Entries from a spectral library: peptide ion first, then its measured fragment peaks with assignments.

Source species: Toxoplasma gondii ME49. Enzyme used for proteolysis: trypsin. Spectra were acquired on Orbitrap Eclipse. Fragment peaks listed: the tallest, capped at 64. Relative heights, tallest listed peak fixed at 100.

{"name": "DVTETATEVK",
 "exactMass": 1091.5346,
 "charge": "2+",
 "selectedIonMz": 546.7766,
 "MZ": [84.0444,84.0807,86.0962,102.0546,110.0707,120.0809,127.0863,129.1020,130.0858,136.0762,140.0703,142.0865,147.1128,159.0912,162.3100,164.1346,169.0970,171.7661,173.0923,173.1289,175.1194,181.4978,187.1079,201.1238,203.1026,213.0890,215.1030,231.0977,246.1819,253.0922,298.1404,314.1347,316.1513,332.1462,357.2141,375.2272,385.1727,403.1850,430.7225,476.2721,484.2376,504.2287,514.2153,532.2272,537.7725,597.2516,615.2617,630.3564,633.2730,648.3575,706.3099,714.3397,759.3906,777.4005,824.4057,834.4421,860.4329,878.4473,892.3848],
 "height": [3.3,7.0,5.5,2.6,3.4,2.1,4.5,9.5,3.1,2.7,2.5,4.9,9.7,2.2,2.0,2.0,4.2,2.2,3.8,4.2,4.4,4.1,100.0,2.3,15.1,3.4,22.5,12.5,12.8,2.3,6.2,2.2,5.7,3.2,4.1,4.7,6.9,4.5,6.8,9.4,2.5,3.2,3.2,3.0,4.3,3.2,6.5,2.6,3.1,38.7,2.5,2.4,4.1,19.0,2.3,2.4,6.7,70.9,5.1],
 "assignment": ["imm E-H2O","imm K-NH3","","imm E","","","","y1-H2O","y1-NH3","","","","y1","","","","","","int. TA","int. VT-CO","","","a2","int. VT","int. TE-CO","int. TE-H2O","b2","int. TE","y2","","b3-H2O","int. TET-H2O","b3","int. TET","y3-H2O","y3","","int. TETA","y8-H2O²⁺","y4","","","","","prec-H2O²⁺","","","","","y6","","","y7-H2O","y7","","","y8-H2O","y8",""]}
Confidence in the match: 0.99

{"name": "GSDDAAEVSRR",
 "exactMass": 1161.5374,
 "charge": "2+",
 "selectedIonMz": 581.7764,
 "MZ": [112.0865,117.0657,145.0604,175.1189,213.0874,231.0618,242.0772,259.1644,260.0880,302.0981,303.2145,318.0940,357.1043,357.1467,359.2050,375.1150,394.7229,400.1456,401.1321,401.2266,418.1581,418.2542,428.1420,434.7200,443.7234,446.1536,452.2372,499.1796,500.2954,503.7817,509.7507,517.1889,517.3227,543.2909,549.2552,553.2667,557.7651,560.7688,562.2957,563.7674,564.2586,566.7720,572.7727,586.3372,614.3287,628.2202,629.3384,632.3377,646.2337,646.3668,657.3713,691.3435,700.3752,717.4030,745.3014,771.4123,788.3977,860.4095,886.4407,932.4475,960.4338,988.4372,1001.4637,1006.4468],
 "height": [3.9,3.4,4.7,21.2,2.0,1.9,7.1,5.8,3.1,3.2,5.8,2.4,4.2,1.9,5.3,8.0,100.0,2.4,3.7,11.1,3.3,4.2,6.6,2.5,4.0,7.0,75.1,2.6,12.3,2.4,12.9,3.0,9.8,2.2,6.7,4.1,2.3,3.8,7.8,7.2,9.4,4.8,48.4,2.3,3.1,2.9,18.9,2.4,2.5,5.1,3.1,3.4,25.0,8.2,1.9,9.0,19.2,7.1,5.9,5.0,1.9,14.5,4.4,14.7],
 "assignment": ["imm R-NH3","a2","b2","y1","","int. DD","b3-H2O","","b3","int. DDA","","int. SDD","b4-H2O","","y6²⁺","b4","y7²⁺","","","y3-NH3","a5","y3","b5-H2O","","y8-NH3²⁺","b5","y8²⁺","b6-H2O","y4-NH3","","y9²⁺","b6","y4","","","y10²⁺","","","","","","","prec-H2O²⁺","","","b7-H2O","y5-NH3","","b7","y5","","","y6-NH3","y6","b8","y7-NH3","","","y8-NH3","","","b10","y9-NH3",""]}
Confidence in the match: 0.99